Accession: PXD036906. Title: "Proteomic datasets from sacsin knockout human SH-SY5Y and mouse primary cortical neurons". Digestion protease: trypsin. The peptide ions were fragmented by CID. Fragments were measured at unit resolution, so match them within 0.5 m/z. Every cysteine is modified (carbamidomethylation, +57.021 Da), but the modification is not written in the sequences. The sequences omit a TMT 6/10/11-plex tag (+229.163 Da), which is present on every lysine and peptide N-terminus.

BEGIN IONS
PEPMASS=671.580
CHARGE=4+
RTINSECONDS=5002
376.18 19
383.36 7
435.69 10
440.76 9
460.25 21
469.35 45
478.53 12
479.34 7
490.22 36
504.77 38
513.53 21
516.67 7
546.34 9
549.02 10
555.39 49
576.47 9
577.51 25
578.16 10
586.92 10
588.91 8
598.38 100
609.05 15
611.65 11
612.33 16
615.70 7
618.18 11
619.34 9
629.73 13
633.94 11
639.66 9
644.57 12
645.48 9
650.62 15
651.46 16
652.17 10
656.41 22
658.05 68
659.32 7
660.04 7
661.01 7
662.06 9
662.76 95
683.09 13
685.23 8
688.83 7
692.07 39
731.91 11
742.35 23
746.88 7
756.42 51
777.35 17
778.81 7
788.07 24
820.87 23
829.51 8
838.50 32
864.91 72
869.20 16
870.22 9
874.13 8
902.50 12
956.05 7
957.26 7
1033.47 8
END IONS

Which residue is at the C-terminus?
It is lysine (K).

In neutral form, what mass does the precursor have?
It is 2682.291 Da, since (m/z − 1.00728) × 4 gives that value.

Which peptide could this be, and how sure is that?
DTYFLSSEECITAGDFQNK
Reliability: very strong, 99%

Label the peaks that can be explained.
376.18,y1
383.36,y4^2+
440.76,y5^2+
469.35,y6^2+
490.22,y2
504.77,y7^2+
555.39,y8^2+
609.05,b3
611.65,y9^2+
618.18,y3
651.46,b9^2+
692.07,y10^2+
756.42,y11^2+ or b4
778.81,b11-H2O^2+
788.07,b11^2+
820.87,y12^2+
838.50,b12^2+
864.91,y13^2+ or b13-H2O^2+
869.20,b5
870.22,b5 iso1
874.13,b13^2+
902.50,b14^2+
1033.47,b16^2+

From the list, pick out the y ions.
y1, y2, y3, y4, y5, y6, y7, y8, y9, y10 and y12.

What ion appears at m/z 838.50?
It is b12^2+ at m/z 838.50: the first 12 residues (DTYFLSSEECIT), charge 2+.